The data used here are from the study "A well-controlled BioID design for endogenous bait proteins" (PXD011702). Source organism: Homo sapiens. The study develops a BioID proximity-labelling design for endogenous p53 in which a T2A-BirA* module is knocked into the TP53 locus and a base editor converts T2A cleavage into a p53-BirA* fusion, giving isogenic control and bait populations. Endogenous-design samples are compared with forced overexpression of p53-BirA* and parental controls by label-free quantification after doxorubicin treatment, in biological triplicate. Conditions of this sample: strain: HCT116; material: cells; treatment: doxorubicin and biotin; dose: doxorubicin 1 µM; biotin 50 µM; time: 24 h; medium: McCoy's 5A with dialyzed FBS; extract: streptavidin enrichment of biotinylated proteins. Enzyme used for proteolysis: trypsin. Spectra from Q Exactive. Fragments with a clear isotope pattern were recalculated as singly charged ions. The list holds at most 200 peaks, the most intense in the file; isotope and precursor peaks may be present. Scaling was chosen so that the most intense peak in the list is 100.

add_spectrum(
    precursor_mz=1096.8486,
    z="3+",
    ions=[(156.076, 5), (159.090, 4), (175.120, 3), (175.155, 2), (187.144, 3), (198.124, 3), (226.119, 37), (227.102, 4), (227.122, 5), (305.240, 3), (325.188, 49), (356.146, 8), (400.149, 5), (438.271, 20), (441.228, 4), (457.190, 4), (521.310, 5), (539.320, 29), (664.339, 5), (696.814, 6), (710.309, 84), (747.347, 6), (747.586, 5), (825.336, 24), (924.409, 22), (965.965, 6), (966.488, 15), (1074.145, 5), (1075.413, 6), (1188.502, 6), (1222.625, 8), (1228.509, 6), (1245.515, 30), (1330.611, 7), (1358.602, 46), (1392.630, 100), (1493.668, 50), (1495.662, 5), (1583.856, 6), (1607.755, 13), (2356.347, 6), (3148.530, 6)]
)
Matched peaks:
156.076  y1
400.149  y3
710.309  y6
825.336  y7
924.409  y8
1392.630  y12
696.814  y12++
1493.668  y13
747.347  y13++
965.965  y17++
1075.413  b9
1188.502  b10
1245.515  b11
1358.602  b12
1228.509  b11-NH3
1330.611  a12
198.124  int. PQ-CO
226.119  int. PQ
227.102  int. PE
325.188  int. PQV
356.146  int. PEE
438.271  int. IPQV
457.190  int. TPEE
539.320  int. PQVIT
159.090  immonium W
227.122  int. PQ isotope
First choice: EAMQQADDWLGIPQVITPEEIVDPNVDEH
Confidence in the match: probable
Modified residues: none
Elemental formula: C143H218N36O51S
Calculated mass: 3287.5292 Da
Error: -1.6 ppm
Bonds covered: 11 of 28
Taxon: Homo sapiens
Observed mass: 3287.524 Da
Residues whose order the peaks leave open: E1-W9, P13-I16, P18-I21, P24-V26, D27-E28